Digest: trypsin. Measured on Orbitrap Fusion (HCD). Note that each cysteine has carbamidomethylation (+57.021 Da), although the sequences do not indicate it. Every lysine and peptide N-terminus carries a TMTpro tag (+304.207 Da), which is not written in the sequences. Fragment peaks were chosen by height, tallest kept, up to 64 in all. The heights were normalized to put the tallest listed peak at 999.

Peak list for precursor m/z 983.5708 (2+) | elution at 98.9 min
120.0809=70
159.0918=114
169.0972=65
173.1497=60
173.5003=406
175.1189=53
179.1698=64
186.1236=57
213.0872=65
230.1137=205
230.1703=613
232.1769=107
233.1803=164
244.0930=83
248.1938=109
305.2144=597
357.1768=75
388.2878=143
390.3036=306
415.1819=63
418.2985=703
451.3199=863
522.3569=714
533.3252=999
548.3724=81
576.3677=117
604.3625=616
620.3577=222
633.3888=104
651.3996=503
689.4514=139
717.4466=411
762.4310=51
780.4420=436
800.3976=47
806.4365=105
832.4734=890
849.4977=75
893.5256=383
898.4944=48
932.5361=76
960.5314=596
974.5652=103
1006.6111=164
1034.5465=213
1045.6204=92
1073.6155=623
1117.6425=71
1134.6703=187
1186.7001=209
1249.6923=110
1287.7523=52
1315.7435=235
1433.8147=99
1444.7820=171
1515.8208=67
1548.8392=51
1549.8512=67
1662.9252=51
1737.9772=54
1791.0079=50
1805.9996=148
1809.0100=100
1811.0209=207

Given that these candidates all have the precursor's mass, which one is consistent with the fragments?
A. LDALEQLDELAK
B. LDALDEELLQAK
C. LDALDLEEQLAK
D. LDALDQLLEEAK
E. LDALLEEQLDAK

LDALDQLLEEAK, listed as D. Matched b and y ions by option: 12 for A, 13 for B, 13 for C, 21 for D and 11 for E.

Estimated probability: 99%
Explained peaks:
y1: 451.3199
y2: 522.3569
y3: 651.3996
y4: 780.4420
y5: 893.5256
y6: 1006.6111
y7: 1134.6703
y8: 1249.6923
y10: 1433.8147
y11: 1548.8392
b1: 418.2985
b2: 533.3252
b3: 604.3625
b4: 717.4466
b5: 832.4734
b6: 960.5314
b7: 1073.6155
b8: 1186.7001
b9: 1315.7435
b10: 1444.7820
b11: 1515.8208
y3-H2O: 633.3888
y4-H2O: 762.4310
y7-NH3: 1117.6425
a1: 390.3036
a3: 576.3677
a4: 689.4514
a6: 932.5361
a7: 1045.6204
a9: 1287.7523
parent-H2O++: 974.5652
DQ internal: 244.0930
LDQ internal: 357.1768
DALD internal: 415.1819
whole tag: 305.2144
y11 isotope: 1549.8512